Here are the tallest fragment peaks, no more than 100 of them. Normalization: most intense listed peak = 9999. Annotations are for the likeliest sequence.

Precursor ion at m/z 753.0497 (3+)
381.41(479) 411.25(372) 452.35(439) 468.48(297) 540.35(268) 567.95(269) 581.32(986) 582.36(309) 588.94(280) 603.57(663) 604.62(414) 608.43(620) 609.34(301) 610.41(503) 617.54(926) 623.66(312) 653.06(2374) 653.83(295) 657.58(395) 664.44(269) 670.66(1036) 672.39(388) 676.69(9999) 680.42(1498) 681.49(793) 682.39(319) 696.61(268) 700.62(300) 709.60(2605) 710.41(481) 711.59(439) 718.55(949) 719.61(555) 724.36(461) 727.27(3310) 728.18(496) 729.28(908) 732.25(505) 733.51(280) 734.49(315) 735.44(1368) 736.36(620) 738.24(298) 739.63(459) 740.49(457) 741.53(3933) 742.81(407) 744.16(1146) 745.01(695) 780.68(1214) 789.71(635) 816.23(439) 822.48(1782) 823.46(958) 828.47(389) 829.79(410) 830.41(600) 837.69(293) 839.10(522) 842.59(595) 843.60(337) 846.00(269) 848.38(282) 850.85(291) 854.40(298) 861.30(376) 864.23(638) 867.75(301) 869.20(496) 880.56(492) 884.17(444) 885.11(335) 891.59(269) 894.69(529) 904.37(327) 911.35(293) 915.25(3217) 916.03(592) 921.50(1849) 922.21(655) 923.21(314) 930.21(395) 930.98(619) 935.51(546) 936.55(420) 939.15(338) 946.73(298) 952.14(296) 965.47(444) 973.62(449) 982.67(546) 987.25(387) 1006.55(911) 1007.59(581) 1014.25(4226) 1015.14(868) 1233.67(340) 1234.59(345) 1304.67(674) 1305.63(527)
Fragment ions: y_4 (452.35), y_5 +E (581.32), y_6 +V (680.42), y_8 +AA (822.48), y_9 +I (935.51), y_10 +A (1006.55), y_18++ (915.25), y_20++ +PT (1014.25), y_20+++ (676.69), b_14++ (718.55), b_12-H2O++ (617.54), b_13-H2O++ (653.06), b_14-H2O++ (709.60), b_16-H2O++ (780.68), y_5 13C (582.36), y_6 13C (681.49), y_8 13C (823.46), y_10 13C (1007.59)
First choice: ETPTPTDATHTVAIAAVEASFK, probability 0.99
PTMs: none; Formula: C99H157N25O35; Precursor error: -0.1 ppm; Backbone bonds with an ion: 8 of 21; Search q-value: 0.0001

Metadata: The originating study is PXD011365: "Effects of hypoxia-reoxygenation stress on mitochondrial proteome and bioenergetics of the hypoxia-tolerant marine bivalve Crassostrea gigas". Organism(s): Magallana gigas. enzyme=trypsin. MS2 resolution: low (0.5 m/z tolerance).